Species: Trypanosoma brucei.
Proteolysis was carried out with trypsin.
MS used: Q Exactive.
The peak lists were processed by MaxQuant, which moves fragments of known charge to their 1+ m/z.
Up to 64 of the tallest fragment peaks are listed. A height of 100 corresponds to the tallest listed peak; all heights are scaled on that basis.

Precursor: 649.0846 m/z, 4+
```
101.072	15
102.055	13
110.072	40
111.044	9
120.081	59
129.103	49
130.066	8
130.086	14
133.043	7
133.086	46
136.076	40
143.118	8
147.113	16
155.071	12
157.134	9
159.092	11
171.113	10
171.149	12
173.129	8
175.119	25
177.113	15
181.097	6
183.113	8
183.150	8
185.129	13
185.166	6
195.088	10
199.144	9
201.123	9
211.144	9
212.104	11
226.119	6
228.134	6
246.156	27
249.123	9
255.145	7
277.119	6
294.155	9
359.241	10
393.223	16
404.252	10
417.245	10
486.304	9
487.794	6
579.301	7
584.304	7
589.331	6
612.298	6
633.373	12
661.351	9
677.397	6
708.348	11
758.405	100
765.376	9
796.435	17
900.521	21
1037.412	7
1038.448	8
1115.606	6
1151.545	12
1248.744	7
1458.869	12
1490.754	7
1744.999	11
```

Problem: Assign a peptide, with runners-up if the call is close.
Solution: HGVVWEGC(cam)LLKPNM(ox)VVPGAESGLK
How sure: 0.99
Not ruled out: none in contention

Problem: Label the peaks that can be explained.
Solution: 102.055 -> E immonium; 110.072 -> H immonium; 129.103 -> y1-H2O; 130.086 -> y1-NH3; 133.043 -> C(cam) immonium; 147.113 -> y1; 159.092 -> W immonium; 195.088 -> b2; 226.119 -> internal PGA; 294.155 -> b3; 393.223 -> b4; 404.252 -> y4; 579.301 -> b5; 661.351 -> y7; 708.348 -> b6; 758.405 -> y8; 765.376 -> b7; 1490.754 -> b13